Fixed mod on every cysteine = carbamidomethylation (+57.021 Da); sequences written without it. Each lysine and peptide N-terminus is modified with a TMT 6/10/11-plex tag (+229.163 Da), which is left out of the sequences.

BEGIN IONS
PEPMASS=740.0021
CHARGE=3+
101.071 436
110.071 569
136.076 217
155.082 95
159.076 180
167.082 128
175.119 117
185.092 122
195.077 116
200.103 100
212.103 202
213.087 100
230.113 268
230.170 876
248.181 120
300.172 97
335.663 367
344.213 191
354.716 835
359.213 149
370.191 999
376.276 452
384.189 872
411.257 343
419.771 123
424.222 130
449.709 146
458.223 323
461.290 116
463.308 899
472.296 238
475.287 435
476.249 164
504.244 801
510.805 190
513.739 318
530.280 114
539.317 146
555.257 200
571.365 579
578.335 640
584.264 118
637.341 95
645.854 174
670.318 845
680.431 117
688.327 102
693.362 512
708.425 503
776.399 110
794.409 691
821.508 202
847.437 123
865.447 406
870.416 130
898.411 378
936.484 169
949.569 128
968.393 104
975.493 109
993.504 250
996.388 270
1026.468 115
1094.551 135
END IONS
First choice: NCPS[+79.9663]PMQTGAATDDSK
Probability: 99%
Mods: phosphorylation on S4 | Share of listed intensity explained: 49% | Bond coverage: 12 of 15 | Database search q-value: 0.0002 | Observed mass: 2216.984 Da | Residues the ladder does not order: P3-M6
Fragment ions:
y2+	463.308
cleaved tag	230.170
b4-H3PO4+	670.318
b2+	504.244
y5+	794.409
y3+	578.335
y4+	693.362
y1+	376.276
Imm-Q	101.071
y6+	865.447
b6-H3PO4+	898.411
b6+	996.388
TGA internal	230.113
y8+	993.504
TGA-H2O internal	212.103
b1+	344.213
y7+	936.484
a2+	476.249
y9+	1094.551
y6-H2O++	424.222
y6-H2O+	847.437
b3-NH3+	584.264
b7-H3PO4+	1026.468
y5-H2O+	776.399
y8-H2O+	975.493
a6+	968.393
GAA internal	200.103

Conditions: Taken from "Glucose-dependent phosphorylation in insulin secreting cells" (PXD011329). In terms of species, the sample is from Rattus norvegicus. The digestion used trypsin. Spectra from LTQ Orbitrap Elite.